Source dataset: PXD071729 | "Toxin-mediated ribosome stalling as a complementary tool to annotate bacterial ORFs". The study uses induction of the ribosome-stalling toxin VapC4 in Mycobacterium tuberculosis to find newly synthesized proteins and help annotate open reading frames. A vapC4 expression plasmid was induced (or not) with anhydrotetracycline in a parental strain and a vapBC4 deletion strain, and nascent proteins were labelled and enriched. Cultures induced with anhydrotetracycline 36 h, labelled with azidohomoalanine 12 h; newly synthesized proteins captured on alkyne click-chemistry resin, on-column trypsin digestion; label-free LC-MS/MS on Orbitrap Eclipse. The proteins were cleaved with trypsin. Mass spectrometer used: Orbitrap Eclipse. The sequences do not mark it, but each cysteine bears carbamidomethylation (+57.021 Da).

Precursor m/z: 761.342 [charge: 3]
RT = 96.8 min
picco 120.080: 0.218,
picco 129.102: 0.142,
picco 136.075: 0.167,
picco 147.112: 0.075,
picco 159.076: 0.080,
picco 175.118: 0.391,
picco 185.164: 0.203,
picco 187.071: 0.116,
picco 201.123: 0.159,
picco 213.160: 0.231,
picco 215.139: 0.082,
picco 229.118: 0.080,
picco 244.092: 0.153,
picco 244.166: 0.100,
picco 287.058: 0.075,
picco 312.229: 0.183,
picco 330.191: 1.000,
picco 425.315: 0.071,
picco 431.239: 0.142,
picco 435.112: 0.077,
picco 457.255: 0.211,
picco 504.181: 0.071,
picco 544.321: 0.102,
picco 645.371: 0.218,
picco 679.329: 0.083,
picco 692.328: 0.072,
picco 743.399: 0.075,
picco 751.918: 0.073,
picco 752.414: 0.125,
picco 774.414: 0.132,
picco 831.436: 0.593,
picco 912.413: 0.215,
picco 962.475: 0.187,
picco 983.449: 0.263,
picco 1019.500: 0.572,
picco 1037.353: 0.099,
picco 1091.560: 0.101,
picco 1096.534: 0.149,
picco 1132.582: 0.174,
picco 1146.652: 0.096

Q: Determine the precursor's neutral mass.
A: First m/z − 1.00728, then × 3: 2281.004 Da.

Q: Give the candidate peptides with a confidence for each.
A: DAGMEVCCGGILGMGETLQQR (confident)

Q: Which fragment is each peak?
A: 831.436 is y7; 1019.500 is y9; 175.118 is y1; 645.371 is y5; 962.475 is y8; 1132.582 is y10; 201.123 is internal EV-CO; 244.092 is b3; 431.239 is y3; 774.414 is y6; 187.071 is b2; 544.321 is y4; 1037.353 is b10; 215.139 is internal TL; 159.076 is a2; 229.118 is internal EV; 435.112 is internal CCGG; 504.181 is b5

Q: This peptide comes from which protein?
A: Biotin synthase (bioB, P9WPQ7), residues 214 to 234.